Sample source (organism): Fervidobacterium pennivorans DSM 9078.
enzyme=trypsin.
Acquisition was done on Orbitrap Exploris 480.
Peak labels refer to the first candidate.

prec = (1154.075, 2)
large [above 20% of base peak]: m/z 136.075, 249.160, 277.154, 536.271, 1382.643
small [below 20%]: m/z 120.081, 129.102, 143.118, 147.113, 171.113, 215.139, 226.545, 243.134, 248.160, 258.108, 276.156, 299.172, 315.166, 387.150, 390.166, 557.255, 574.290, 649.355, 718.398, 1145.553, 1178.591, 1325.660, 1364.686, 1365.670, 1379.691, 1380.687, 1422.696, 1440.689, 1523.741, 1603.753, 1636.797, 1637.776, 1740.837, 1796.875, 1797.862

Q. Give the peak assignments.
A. 120.081 [imm(F)] | 129.102 [y1-H2O] | 136.075 [imm(Y)] | 147.113 [y1] | 249.160 [a2] | 276.156 [y2] | 277.154 [b2] | 315.166 [internal LSN] | 390.166 [internal PYE] | 536.271 [y4] | 574.290 [b5-NH3] | 649.355 [y5] | 1145.553 [prec-NH3^2+] | 1178.591 [y10] | 1325.660 [y11] | 1440.689 [y12] | 1603.753 [y13]

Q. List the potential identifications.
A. YLLSNLYDFTEADLLPYEK (firm, 99%)

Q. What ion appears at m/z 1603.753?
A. The m/z 1603.753 peak is y13, meaning the last 13 residues (YDFTEADLLPYEK), charge 1+.

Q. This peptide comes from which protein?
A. Isoleucine--tRNA ligase (ileS, Q9XDB4), residues 649 to 667.